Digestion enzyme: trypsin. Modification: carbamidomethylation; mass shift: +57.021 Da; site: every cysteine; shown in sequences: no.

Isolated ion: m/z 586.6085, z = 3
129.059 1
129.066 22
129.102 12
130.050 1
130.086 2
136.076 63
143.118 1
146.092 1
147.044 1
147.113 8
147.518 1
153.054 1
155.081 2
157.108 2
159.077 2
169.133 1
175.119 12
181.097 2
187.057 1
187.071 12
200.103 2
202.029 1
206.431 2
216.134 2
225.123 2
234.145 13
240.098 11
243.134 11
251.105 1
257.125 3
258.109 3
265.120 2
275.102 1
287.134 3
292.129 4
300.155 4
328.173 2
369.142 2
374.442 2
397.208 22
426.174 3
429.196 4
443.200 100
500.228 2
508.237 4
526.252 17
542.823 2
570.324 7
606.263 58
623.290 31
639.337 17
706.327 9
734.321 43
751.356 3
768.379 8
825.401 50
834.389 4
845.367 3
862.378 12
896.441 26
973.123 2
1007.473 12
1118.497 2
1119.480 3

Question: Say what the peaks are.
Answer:
y1+ +K: 147.113
y2+ +S: 234.145
y3+ +Y: 397.208
y4+ +E: 526.252
y5+ +I: 639.337
y6+ +E: 768.379
y7+ +G: 825.401
y8+ +A: 896.441
b3+ +RNG: 328.173
b4+ +D: 443.200
b5+ +Y: 606.263
b6+ +Q: 734.321
b7+ +Q: 862.378
b10+ +AGE: 1119.480
y1-H2O+: 129.102
y1-NH3+: 130.086
y2-H2O+: 216.134
y4-H2O+: 508.237
y6-NH3+: 751.356
y9-NH3+: 1007.473
b4-NH3+: 426.174
a6+: 706.327
a7+: 834.389
internal-AG: 129.066
internal-GE-CO: 159.077
internal-GE: 187.071
internal-QA: 200.103
internal-EI-H2O: 225.123
internal-AGE-H2O: 240.098
internal-EI: 243.134
internal-YS: 251.105
internal-QQ: 257.125
internal-AGE: 258.109
internal-YQ: 292.129
internal-GEI: 300.155
internal-GEIE: 429.196
imm. Y: 136.076

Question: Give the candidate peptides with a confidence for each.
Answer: RNGDYQQAGEIEYSK
How sure: 99%
Close rivals: nothing close

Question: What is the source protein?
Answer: Chaperone protein ClpB (clpB, P71404, Helicobacter pylori), residues 488 to 502.

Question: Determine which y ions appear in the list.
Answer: y1, y2, y3, y4, y5, y6, y7 and y8.